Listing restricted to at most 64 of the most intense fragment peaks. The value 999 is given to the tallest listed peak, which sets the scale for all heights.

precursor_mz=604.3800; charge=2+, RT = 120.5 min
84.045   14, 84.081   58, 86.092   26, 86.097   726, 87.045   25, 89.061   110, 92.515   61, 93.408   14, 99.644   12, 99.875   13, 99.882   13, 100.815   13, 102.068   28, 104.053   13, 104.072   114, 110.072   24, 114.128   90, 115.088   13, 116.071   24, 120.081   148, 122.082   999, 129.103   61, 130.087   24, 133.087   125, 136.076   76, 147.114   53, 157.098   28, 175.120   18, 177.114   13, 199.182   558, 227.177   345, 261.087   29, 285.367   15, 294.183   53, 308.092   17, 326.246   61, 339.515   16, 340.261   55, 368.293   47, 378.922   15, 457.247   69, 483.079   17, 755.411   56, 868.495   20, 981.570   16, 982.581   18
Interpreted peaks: y1 = 147.114 | y2 = 294.183 | y3 = 457.247 | y6 = 755.411 | y7 = 868.495 | b2 = 227.177 | b3 = 340.261 | y1-H2O = 129.103 | y1-NH3 = 130.087 | a2 = 199.182 | immonium K-NH3 = 84.081 | immonium L/I = 86.097 | immonium F = 120.081 | immonium Y = 136.076
Peptide: LLLLNAIYFK
Probability correct: 99%
Modifications: none
Monoisotopic mass: 1206.7376 Da
Share of listed intensity explained: 53%
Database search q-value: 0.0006
Species: Ixodes scapularis

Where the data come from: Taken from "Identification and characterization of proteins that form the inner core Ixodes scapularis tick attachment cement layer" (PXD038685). Organisms in this study: Ixodes scapularis and Oryctolagus cuniculus. Experimental condition: extract: urea protein extract, trypsin digest. Proteolytic enzyme: trypsin. Acquisition was done on Q Exactive HF.